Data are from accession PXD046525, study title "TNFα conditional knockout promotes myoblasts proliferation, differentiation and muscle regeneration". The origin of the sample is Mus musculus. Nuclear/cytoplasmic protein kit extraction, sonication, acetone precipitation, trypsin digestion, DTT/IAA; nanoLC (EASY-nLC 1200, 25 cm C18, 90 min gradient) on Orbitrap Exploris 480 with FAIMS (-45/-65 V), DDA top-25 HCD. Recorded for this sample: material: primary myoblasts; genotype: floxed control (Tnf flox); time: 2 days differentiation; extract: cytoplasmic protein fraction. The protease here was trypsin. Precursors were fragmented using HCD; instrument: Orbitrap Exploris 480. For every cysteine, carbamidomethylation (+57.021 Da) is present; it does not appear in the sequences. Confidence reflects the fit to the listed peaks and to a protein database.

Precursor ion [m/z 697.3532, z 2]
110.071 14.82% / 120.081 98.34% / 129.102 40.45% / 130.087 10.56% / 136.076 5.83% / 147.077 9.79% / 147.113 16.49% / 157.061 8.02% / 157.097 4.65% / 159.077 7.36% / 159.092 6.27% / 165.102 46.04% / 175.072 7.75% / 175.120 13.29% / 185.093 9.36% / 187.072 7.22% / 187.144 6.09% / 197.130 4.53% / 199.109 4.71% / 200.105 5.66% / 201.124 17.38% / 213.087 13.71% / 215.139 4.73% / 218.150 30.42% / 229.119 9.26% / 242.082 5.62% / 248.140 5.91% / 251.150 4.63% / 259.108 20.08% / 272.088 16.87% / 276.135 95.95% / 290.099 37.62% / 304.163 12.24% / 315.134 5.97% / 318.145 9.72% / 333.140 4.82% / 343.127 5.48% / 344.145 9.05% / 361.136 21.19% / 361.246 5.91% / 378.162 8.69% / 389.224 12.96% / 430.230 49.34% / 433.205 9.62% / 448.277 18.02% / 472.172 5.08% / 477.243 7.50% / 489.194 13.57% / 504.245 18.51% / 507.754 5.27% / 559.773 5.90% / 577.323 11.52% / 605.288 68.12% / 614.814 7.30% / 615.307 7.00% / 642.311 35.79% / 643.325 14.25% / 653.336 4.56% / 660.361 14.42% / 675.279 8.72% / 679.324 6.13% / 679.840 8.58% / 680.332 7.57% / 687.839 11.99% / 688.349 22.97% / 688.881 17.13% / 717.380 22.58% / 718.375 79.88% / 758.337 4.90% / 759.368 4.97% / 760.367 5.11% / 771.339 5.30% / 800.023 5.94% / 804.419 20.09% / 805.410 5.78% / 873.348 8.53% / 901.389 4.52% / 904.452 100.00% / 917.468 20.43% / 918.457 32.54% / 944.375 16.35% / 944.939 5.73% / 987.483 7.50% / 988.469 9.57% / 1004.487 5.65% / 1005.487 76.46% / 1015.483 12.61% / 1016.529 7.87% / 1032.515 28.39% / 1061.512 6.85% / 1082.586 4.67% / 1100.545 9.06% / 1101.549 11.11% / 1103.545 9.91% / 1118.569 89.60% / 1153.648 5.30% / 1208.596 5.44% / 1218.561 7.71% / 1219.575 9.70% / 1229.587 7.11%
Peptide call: FQLSNSGPN[+0.9840]STLK - good, 95%
Mods: deamidation on N9
Elemental formula: C60H96N16O22
Monoisotopic mass: 1392.6885 Da
Bond coverage: 9 of 12
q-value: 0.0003
Protein match: Extended synaptotagmin-2 (Esyt2, Q3TZZ7)
Protein's organism: Mus musculus
Observed mass: 1392.692 Da
Stretches of unproven order: F1-Q2, P8-N9, T11-L12
What each peak is: 120.08 = imm F, 129.10 = y1-H2O, 130.09 = y1-NH3, 147.11 = y1, 248.14 = a2, 259.11 = b2-NH3, 276.14 = b2, 361.25 = y3, 389.22 = b3, 448.28 = y4, 614.81 = y12-H2O^2+, 615.31 = y12-NH3^2+, 643.33 = y6-NH3, 660.36 = y6, 688.35 = precursor-H2O^2+, 717.38 = y7, 804.42 = y8, 918.46 = y9, 987.48 = y10-H2O, 988.47 = y10-NH3, 1005.49 = y10, 1101.55 = y11-NH3, 1118.57 = y11, 1229.59 = b12-H2O